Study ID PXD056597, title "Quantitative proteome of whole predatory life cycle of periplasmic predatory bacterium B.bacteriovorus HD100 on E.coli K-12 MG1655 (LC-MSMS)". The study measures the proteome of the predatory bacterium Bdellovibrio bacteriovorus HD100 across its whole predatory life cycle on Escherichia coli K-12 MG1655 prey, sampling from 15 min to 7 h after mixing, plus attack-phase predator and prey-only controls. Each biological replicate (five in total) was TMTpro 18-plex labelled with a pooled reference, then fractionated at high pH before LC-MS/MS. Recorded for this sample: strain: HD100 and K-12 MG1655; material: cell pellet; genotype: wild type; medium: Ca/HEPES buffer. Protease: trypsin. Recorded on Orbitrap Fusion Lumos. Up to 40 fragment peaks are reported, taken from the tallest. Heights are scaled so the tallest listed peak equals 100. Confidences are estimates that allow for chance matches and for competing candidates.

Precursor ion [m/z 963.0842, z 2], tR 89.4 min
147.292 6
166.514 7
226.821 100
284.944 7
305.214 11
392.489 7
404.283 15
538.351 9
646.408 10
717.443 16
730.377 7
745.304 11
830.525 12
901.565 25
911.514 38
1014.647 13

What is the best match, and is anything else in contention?
1) [TMTpro]-VELALALPEFSK[TMTpro]: firm, 99%

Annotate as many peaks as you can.
tag ion = 305.21 | b_1 = 404.28 | y_2 = 538.35 | b_3 = 646.41 | b_4 = 717.44 | b_5 = 830.53 | b_6 = 901.57 | y_5 = 911.51 | b_7 = 1014.65

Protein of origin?
Sulfatase N-terminal domain-containing protein (Bd0476, Q6MQJ0), residues 578 to 589.